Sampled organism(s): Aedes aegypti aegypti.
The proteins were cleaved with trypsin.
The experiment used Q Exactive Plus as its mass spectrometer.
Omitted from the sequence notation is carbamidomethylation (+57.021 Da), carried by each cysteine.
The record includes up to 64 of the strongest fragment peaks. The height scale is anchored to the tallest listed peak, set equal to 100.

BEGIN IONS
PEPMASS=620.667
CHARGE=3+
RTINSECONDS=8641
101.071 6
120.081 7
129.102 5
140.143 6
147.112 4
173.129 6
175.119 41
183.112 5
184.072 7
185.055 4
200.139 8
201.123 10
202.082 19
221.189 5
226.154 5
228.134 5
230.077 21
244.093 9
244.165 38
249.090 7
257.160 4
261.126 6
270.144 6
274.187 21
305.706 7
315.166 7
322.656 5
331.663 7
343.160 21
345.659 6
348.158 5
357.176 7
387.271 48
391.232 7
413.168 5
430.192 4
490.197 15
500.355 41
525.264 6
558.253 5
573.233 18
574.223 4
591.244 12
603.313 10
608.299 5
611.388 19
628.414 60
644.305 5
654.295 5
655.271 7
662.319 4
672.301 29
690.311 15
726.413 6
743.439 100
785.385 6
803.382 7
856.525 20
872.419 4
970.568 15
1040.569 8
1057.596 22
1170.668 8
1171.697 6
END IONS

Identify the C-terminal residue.
Residue: arginine (R).

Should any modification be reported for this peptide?
Yes, specifically oxidation on M4.

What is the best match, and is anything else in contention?
NDLM(+15.99)TVLSNLDQILVR
Estimated probability: 99%
Alternative assignments: none close

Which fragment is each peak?
ion	m/z
Q immonium	101.071
internal TV-CO	173.129
y1	175.119
internal TV-H2O	183.112
internal NL-CO	200.139
internal TV	201.123
a2	202.082
internal NL	228.134
b2	230.077
internal DQ	244.093
internal M(+15.99)T	249.090
y2-NH3	257.160
internal LM(+15.99)	261.126
y2	274.187
a3	315.166
b3	343.160
internal M(+15.99)TV	348.158
internal LDQ	357.176
y3	387.271
internal SNLD	430.192
b4	490.197
y4	500.355
b5-H2O	573.233
b5	591.244
y5-NH3	611.388
y5	628.414
a6	662.319
b6-H2O	672.301
b6	690.311
y6-NH3	726.413
y6	743.439
b7-H2O	785.385
y7	856.525
b8-H2O	872.419
y8	970.568
y9-NH3	1040.569
y9	1057.596

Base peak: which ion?
The signal at m/z 743.439 corresponds to y6, namely the last 6 residues (DQILVR), charge 1+.

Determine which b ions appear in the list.
b2, b3, b4, b5 and b6.

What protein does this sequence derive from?
Uncharacterized protein (5575043, A0A6I8TRR8), residues 2544 to 2559 (shared; other genes: 1).